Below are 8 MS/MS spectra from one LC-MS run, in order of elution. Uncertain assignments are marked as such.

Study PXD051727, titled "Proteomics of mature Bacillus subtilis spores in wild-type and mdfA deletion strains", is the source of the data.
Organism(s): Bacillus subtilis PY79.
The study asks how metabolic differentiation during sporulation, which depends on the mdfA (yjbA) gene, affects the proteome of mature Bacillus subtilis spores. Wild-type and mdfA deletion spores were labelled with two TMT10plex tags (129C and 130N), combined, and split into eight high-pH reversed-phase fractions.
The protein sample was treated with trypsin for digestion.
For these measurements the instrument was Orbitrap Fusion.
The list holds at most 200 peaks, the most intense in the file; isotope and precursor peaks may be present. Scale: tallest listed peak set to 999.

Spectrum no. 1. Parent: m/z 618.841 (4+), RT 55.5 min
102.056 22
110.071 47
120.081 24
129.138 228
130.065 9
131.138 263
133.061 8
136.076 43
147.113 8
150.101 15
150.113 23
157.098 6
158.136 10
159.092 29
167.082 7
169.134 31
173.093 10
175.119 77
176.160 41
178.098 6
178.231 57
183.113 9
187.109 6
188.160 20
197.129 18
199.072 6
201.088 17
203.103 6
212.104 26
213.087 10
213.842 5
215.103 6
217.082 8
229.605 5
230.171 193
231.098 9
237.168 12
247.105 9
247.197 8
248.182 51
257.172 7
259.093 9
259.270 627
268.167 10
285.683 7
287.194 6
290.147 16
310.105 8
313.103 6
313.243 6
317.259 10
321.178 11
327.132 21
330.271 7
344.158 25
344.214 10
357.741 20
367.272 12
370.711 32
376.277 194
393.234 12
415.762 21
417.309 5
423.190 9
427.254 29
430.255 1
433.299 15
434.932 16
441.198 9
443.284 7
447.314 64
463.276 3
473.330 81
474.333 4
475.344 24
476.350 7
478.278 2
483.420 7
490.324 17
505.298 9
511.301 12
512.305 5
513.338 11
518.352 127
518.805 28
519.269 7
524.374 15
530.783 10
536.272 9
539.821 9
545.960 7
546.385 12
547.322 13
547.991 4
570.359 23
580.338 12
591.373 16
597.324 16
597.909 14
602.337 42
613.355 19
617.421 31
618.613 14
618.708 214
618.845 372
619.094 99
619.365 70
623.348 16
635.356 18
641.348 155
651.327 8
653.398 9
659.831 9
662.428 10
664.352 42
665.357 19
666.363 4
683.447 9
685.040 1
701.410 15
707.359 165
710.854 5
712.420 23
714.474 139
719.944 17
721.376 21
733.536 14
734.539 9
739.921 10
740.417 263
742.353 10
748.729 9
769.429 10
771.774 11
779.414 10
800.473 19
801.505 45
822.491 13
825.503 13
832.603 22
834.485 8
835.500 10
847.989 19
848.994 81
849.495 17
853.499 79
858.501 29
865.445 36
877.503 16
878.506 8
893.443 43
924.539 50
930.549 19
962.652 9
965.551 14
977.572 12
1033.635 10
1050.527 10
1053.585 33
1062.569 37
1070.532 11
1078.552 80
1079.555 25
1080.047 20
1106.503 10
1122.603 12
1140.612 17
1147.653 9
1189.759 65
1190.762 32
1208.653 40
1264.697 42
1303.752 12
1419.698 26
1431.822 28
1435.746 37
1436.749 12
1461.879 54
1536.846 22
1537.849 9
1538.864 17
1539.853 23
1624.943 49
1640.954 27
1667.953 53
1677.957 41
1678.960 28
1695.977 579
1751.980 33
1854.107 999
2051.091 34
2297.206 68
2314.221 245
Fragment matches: nothing assigned
Rank 1: none found
Observed mass: 2471.335 Da

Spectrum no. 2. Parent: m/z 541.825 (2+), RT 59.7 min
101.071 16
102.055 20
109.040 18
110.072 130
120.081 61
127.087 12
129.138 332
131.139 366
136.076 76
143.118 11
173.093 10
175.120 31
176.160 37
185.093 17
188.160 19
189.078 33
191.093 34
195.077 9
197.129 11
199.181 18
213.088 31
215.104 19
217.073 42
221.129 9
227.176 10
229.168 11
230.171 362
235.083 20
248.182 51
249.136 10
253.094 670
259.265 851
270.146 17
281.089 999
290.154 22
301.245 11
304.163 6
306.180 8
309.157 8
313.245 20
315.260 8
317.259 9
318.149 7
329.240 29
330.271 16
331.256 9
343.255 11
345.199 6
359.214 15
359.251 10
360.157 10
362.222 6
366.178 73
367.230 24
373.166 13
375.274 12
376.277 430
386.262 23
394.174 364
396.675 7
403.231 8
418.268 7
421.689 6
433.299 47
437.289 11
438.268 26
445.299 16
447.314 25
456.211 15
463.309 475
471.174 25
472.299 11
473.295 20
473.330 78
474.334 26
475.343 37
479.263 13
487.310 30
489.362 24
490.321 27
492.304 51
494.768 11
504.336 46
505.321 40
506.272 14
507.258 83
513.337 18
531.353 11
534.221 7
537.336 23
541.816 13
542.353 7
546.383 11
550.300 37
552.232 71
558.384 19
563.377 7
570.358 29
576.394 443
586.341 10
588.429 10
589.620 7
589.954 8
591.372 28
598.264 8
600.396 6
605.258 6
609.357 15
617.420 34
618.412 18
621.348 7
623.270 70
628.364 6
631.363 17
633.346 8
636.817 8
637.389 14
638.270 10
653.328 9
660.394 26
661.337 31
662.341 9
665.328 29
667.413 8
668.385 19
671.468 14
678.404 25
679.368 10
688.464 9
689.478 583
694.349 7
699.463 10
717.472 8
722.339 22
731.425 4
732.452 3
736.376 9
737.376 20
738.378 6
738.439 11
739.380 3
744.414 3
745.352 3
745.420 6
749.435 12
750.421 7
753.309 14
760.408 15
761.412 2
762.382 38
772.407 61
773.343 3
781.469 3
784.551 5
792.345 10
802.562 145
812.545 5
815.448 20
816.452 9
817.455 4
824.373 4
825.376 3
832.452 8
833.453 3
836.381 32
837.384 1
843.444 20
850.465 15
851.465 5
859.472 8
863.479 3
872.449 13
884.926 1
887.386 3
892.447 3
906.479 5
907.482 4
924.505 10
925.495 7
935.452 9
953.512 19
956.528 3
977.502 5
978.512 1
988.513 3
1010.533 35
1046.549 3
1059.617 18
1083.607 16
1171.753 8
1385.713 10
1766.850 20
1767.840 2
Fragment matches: nothing assigned
Rank 1: no peptide assigned
Observed mass: 1081.635 Da

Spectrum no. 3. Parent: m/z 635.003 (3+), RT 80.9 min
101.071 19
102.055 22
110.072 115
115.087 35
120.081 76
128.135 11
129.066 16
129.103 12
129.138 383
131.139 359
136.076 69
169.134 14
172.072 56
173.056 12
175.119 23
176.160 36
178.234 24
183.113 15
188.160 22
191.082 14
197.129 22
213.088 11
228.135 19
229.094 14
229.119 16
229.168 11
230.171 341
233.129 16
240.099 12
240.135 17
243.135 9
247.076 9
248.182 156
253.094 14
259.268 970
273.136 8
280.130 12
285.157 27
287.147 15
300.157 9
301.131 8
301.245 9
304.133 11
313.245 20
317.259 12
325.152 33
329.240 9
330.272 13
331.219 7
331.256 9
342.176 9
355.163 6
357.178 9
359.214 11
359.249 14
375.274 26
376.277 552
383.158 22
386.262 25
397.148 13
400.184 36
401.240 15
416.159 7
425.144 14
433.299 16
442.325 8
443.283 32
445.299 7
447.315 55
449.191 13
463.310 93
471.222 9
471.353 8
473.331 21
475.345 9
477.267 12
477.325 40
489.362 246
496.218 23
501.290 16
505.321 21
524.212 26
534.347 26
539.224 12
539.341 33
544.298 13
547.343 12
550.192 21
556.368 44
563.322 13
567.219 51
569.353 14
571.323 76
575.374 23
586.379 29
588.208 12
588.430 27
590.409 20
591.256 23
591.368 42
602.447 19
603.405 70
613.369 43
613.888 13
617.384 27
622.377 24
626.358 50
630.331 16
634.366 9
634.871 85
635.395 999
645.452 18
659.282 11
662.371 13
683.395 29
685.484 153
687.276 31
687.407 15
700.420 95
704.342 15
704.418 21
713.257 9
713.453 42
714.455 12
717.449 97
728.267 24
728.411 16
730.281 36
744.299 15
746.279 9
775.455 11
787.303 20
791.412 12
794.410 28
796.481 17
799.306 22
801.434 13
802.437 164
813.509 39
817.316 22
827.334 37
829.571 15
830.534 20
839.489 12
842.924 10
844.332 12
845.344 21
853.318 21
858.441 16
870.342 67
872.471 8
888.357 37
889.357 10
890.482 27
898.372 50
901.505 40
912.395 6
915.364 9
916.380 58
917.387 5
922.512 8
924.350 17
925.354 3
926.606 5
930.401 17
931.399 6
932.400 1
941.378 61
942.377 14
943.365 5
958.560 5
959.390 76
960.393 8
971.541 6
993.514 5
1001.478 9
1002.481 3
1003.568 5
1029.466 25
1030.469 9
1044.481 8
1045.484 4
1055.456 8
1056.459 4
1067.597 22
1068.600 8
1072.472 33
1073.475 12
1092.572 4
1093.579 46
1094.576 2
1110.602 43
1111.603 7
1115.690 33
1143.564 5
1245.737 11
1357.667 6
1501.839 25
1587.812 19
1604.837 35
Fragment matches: nothing assigned
Rank 1: no reliable match
Observed mass: 1901.987 Da

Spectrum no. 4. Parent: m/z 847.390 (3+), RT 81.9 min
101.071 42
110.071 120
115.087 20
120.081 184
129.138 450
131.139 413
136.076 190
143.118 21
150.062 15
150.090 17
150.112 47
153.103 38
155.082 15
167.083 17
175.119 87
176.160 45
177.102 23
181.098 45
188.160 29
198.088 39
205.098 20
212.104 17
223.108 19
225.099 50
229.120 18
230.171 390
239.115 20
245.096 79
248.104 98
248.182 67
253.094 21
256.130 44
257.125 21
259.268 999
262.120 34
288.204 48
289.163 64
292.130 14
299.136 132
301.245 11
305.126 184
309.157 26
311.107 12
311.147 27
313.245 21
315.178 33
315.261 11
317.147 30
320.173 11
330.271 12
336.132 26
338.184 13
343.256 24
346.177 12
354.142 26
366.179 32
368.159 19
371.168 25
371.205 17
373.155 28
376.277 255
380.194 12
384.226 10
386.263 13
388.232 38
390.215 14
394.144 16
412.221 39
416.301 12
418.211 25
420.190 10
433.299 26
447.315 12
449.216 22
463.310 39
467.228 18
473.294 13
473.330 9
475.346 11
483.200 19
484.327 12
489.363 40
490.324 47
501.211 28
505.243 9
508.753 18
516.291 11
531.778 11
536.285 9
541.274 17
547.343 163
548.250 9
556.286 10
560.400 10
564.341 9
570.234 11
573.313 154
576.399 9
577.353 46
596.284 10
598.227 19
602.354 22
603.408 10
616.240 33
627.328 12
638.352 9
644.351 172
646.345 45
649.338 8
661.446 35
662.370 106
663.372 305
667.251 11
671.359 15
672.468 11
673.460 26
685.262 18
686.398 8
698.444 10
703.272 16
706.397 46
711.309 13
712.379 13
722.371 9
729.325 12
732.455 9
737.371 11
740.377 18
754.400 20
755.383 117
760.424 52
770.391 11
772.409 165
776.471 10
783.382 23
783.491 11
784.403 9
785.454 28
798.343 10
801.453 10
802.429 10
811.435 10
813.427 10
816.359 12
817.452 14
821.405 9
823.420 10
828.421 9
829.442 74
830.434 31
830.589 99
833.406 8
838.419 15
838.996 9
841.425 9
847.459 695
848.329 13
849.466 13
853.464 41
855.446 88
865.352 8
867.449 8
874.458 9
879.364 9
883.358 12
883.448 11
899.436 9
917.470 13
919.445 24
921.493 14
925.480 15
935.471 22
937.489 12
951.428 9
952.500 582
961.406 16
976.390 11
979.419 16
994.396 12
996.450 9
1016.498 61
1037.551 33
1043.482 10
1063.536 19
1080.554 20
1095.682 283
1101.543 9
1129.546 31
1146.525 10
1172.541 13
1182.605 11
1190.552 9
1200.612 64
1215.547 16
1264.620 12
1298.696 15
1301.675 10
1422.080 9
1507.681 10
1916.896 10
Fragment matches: nothing assigned
Rank 1: no reliable match
Observed mass: 2539.148 Da

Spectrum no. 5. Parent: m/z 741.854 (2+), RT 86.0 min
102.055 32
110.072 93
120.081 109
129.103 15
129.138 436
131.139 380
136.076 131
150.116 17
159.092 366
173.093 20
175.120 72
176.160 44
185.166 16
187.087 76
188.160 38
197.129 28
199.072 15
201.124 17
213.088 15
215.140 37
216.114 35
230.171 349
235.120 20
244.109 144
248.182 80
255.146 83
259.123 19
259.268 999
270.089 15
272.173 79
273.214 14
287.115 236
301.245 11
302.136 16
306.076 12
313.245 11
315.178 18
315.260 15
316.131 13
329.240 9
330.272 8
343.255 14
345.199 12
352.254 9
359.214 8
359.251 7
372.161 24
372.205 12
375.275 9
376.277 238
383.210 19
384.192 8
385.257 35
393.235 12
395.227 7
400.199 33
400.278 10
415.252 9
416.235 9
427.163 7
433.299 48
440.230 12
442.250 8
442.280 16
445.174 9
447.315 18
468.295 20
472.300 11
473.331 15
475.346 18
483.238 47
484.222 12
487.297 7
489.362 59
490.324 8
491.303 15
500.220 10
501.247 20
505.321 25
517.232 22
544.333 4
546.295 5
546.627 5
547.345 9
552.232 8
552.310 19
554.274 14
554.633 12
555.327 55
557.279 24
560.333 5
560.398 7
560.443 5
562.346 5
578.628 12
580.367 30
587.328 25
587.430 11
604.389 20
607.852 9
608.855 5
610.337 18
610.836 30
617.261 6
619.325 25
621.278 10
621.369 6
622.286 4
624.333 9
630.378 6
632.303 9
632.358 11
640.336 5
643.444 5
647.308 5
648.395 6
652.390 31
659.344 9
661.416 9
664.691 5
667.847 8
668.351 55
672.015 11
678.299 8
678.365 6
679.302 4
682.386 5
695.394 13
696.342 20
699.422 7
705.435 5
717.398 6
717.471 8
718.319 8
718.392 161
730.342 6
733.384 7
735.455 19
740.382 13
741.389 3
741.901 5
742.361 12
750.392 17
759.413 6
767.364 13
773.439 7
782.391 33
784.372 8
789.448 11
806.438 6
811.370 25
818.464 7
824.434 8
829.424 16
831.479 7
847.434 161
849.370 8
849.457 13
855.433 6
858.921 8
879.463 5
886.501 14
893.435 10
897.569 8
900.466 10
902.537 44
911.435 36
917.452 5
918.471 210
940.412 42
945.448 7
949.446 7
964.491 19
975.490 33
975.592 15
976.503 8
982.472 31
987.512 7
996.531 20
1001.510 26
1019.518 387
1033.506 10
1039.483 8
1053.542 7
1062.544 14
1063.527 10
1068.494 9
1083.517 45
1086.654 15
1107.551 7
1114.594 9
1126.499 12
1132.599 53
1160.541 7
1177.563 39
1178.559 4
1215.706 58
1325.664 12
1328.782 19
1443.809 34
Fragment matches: nothing assigned
Rank 1: no confident match
Observed mass: 1481.693 Da

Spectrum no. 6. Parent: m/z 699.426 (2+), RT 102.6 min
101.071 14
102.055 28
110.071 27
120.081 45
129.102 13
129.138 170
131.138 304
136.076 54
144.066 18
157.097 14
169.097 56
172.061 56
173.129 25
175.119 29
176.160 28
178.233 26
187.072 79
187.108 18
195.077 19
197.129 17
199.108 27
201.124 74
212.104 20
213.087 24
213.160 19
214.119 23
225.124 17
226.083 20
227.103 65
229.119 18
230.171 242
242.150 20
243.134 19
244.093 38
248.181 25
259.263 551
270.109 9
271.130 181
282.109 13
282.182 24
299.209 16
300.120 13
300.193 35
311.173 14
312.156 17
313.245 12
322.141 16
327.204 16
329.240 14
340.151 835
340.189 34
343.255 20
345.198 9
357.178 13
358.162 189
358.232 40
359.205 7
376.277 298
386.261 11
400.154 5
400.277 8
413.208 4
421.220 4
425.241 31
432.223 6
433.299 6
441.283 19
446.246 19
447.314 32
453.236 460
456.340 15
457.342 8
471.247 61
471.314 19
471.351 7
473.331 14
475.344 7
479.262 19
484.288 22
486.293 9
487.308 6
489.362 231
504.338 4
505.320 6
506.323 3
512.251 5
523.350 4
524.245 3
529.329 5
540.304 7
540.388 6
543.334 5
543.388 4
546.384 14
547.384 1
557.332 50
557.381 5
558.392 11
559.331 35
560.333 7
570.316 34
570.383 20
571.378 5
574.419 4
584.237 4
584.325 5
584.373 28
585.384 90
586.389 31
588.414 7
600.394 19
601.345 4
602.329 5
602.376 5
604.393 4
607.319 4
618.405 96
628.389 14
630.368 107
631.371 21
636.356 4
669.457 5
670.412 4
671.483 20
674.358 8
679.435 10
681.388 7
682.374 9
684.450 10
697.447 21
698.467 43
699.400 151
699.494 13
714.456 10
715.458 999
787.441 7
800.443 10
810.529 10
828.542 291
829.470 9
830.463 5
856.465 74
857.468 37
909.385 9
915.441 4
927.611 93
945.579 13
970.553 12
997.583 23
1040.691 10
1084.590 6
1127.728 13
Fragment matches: nothing assigned
Rank 1: none found
Observed mass: 1396.837 Da

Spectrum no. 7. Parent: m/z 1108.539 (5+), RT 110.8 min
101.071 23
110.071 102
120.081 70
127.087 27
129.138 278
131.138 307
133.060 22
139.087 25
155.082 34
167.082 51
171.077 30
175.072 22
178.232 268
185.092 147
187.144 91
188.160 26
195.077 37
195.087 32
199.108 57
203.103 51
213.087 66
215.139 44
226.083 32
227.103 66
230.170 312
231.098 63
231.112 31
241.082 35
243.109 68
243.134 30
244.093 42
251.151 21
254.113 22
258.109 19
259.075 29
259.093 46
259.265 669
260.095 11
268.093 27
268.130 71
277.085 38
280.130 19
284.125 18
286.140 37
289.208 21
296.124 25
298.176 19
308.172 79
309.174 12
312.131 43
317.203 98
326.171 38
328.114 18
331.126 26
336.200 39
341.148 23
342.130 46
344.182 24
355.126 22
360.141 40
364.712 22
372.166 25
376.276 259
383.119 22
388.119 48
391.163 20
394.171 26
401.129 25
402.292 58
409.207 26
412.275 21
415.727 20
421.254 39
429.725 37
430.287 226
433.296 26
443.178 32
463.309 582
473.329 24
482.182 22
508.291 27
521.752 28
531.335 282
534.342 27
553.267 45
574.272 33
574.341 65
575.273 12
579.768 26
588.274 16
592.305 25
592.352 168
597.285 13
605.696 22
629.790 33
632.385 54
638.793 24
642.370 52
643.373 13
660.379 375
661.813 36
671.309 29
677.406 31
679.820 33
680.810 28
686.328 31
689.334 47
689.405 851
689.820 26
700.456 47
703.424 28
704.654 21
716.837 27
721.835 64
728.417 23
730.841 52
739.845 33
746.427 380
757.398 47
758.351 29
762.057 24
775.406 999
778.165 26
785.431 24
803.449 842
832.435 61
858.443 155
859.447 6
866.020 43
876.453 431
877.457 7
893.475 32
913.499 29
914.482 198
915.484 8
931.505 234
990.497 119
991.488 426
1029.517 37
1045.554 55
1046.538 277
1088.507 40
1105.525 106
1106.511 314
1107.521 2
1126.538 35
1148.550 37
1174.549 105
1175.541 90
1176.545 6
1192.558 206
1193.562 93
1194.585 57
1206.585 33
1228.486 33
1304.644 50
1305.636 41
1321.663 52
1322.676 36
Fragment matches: nothing assigned
Rank 1: unassigned
Observed mass: 5537.659 Da

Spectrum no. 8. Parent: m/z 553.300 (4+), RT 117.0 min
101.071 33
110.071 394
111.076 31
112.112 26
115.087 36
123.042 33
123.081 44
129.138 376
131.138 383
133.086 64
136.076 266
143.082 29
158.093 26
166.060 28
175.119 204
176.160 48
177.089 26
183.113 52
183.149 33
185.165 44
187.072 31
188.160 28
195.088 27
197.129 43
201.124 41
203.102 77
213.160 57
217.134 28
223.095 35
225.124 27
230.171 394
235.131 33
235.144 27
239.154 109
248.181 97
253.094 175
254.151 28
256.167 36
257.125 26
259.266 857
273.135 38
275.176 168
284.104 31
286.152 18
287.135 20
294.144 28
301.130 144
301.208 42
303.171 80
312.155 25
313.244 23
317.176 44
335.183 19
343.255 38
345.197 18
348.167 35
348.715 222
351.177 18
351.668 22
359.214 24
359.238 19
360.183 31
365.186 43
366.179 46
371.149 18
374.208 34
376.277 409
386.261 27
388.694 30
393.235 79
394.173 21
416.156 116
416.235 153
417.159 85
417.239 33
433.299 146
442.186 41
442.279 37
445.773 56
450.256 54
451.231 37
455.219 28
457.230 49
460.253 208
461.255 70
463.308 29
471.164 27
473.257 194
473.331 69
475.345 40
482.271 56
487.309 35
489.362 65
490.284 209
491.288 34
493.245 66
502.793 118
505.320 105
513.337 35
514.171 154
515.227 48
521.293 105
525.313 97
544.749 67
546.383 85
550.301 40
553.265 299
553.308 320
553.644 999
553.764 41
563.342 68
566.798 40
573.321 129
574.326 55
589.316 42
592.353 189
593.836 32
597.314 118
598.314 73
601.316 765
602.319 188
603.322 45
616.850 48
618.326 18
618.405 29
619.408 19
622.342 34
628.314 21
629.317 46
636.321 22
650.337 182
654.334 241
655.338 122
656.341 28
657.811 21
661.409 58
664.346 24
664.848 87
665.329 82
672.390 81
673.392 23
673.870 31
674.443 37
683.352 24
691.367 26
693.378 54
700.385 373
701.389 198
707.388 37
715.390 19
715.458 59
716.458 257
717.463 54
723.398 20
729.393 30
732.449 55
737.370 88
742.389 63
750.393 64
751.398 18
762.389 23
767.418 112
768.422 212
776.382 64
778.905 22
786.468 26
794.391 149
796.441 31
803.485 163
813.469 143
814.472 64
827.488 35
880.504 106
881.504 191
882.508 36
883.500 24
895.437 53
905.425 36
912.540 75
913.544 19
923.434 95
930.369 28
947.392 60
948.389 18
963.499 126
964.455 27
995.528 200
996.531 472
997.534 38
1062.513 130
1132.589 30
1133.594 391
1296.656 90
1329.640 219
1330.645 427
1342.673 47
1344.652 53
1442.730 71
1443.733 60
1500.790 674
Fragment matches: nothing assigned
Rank 1: not identified
Observed mass: 2209.171 Da
A peptide near this m/z would explain some peaks: (tmt)-ADGQVLVYHDIIGHGVER/4 at m/z 552.55, with 175.12 -> y1; 416.24 -> b2; 460.25 -> y4; 473.26 -> b3; 597.31 -> y5; 601.32 -> b4; 654.33 -> y6; 700.39 -> b5; 767.42 -> y7; 813.47 -> b6; 880.50 -> y8; 912.54 -> b7; 995.53 -> y9; 1132.59 -> y10